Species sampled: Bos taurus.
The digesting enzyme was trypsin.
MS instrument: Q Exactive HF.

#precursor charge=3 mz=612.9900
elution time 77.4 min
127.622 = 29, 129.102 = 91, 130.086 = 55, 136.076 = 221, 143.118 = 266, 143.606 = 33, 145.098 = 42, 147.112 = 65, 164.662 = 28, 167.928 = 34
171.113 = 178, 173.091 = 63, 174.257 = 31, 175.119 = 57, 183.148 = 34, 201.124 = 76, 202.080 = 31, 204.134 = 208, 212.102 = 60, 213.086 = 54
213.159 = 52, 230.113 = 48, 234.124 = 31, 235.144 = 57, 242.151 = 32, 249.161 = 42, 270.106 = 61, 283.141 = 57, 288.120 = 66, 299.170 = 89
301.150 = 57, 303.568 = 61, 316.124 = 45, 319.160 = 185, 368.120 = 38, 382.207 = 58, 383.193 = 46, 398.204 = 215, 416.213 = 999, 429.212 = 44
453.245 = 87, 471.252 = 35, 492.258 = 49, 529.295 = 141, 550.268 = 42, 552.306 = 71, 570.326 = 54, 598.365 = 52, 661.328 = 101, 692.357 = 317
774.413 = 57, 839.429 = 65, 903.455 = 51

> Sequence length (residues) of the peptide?
The peptide is 17 residues long.

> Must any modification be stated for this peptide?
Yes, specifically deamidation on N15.

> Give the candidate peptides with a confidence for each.
1) GLQTAVLSNNFYLPN(deam)GK (prob. 0.99)

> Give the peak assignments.
129.102 -> y1-H2O; 130.086 -> y1-NH3; 136.076 -> immonium Y; 143.118 -> a2; 145.098 -> int(TA-CO); 147.112 -> y1; 171.113 -> b2; 173.091 -> int(TA); 201.124 -> int(LS); 202.080 -> int(SN); 204.134 -> y2; 212.102 -> int(QT-H2O); 213.086 -> int(PN(deam)); 213.159 -> int(VL); 230.113 -> int(QT); 242.151 -> int(LQ); 270.106 -> int(PN(deam)G); 299.170 -> b3; 301.150 -> y3-H2O; 316.124 -> int(SNN); 319.160 -> y3; 382.207 -> b4-H2O; 383.193 -> b4-NH3; 398.204 -> y4-H2O; 416.213 -> y4; 453.245 -> b5-H2O; 471.252 -> b5; 529.295 -> y5; 552.306 -> b6-H2O; 570.326 -> b6; 692.357 -> y6; 839.429 -> y7

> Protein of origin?
Acyl-CoA dehydrogenase family member 10 (LOC511425, A0AAA9TJ26), residues 215 to 231.

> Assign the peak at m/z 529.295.
m/z 529.295: y5, the last 5 residues (LPNGK), charge 1+.

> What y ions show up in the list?
y1, y2, y3, y4, y5, y6 and y7.

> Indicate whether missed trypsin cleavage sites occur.
Missed cleavages: none.